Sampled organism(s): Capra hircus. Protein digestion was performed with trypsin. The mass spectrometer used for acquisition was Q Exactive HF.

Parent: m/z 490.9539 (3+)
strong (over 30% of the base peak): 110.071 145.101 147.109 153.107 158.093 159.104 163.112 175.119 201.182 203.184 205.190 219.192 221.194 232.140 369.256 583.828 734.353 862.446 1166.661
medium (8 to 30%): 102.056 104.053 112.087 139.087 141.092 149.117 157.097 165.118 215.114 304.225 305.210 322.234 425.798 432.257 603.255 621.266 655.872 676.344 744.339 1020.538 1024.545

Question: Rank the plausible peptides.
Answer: (+304.21)-K(+304.21)LEMEGR
Conf.: 0.95

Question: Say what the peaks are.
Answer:
102.056 → imm(E)
104.053 → imm(M)
112.087 → imm(R-NH3)
158.093 → y1-NH3
175.119 → y1
215.114 → y2-NH3
232.140 → y2
305.210 → whole tag
369.256 → b1^2+
425.798 → b2^2+
603.255 → y5-H2O
621.266 → y5
734.353 → y6

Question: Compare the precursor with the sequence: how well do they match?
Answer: Calc. m/z 490.9568, error -5.9 ppm.

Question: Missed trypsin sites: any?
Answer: 1, after K1.